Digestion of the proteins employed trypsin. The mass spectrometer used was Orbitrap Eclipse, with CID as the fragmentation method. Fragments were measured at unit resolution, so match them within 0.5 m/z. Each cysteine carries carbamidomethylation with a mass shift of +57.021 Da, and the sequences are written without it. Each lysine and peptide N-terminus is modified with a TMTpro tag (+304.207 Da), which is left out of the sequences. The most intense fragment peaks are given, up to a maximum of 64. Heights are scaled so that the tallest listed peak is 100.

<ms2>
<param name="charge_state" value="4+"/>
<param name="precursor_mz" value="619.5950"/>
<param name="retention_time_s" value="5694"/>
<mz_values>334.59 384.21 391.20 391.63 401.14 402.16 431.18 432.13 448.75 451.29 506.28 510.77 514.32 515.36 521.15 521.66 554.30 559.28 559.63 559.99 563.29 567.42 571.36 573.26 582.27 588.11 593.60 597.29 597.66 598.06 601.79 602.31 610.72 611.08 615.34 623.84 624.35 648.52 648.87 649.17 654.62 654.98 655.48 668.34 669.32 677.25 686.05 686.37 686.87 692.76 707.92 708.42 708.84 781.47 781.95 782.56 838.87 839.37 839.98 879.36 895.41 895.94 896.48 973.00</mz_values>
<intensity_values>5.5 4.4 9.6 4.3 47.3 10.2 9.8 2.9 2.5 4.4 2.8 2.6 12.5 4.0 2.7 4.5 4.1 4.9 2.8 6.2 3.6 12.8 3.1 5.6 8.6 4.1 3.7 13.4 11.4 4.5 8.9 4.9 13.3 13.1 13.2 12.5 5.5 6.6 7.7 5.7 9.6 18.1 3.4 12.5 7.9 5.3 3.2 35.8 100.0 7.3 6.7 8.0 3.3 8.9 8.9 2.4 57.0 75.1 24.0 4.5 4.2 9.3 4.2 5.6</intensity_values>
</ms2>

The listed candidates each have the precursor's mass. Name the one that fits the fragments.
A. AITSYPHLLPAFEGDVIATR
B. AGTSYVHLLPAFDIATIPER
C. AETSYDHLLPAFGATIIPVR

AGTSYVHLLPAFDIATIPER, option B.

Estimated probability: 99%
Explained peaks:
b13^2+ 839.37
y3 401.14
y6 686.37
y5-H2O 597.29
y6-H2O 668.34
b9^2+ 623.84
y4 514.32
y3 isotope 402.16
b14^2+ 895.94
b12^2+ or y7-H2O 781.47
b11^2+ 707.92
y3-NH3 384.21
y4 isotope 515.36
a3 506.28